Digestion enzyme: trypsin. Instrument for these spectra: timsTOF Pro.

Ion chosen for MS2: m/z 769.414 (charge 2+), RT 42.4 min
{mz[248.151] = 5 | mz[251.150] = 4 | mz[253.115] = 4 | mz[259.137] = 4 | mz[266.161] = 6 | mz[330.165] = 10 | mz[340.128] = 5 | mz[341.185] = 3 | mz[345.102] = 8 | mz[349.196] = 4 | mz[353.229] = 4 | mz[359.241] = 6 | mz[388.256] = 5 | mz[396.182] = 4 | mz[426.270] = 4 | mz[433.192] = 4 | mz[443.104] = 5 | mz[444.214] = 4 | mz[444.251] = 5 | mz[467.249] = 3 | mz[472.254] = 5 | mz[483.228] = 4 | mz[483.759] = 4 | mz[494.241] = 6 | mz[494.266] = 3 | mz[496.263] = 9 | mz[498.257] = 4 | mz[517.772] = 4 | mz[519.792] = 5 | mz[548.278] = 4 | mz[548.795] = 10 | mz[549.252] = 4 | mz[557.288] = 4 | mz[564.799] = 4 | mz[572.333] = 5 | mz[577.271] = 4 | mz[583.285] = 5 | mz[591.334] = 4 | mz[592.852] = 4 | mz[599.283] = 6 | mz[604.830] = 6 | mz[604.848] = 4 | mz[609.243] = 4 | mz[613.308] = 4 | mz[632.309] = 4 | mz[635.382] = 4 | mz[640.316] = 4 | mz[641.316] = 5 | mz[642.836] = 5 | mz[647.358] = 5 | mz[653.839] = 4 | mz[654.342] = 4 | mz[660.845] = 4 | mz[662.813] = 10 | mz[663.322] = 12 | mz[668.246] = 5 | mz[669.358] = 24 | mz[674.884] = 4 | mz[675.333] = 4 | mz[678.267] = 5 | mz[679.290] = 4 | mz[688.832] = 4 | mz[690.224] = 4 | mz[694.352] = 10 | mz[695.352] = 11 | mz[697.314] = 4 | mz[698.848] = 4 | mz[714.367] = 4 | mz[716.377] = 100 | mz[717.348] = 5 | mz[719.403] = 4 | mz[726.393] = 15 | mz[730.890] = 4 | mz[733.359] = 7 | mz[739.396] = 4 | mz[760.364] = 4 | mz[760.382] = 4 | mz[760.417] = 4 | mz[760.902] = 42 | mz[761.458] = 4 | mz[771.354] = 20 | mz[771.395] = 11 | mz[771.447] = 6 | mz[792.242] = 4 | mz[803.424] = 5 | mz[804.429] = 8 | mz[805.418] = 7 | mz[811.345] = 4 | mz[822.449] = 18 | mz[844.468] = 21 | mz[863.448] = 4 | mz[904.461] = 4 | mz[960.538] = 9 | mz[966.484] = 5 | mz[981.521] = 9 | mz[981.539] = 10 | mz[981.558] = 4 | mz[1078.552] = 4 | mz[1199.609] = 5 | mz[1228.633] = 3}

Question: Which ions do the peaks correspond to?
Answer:
330.165 → b3
359.241 → y3
557.288 → b5
604.830 → y10^2
660.845 → y11-NH3^2
669.358 → y11^2
694.352 → b6
716.377 → y6
760.417 → prec-H2O^2
760.902 → prec-NH3^2
804.429 → b7-H2O
805.418 → b7-NH3
822.449 → b7
844.468 → y7
981.539 → y8
1078.552 → y9-NH3

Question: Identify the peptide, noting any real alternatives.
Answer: SIELNHKPMEIAR 0.99

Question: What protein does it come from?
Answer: Eukaryotic translation initiation factor 5B (EDS130_LOCUS10586, A0A814AQ24, Adineta ricciae), residues 1024 to 1036.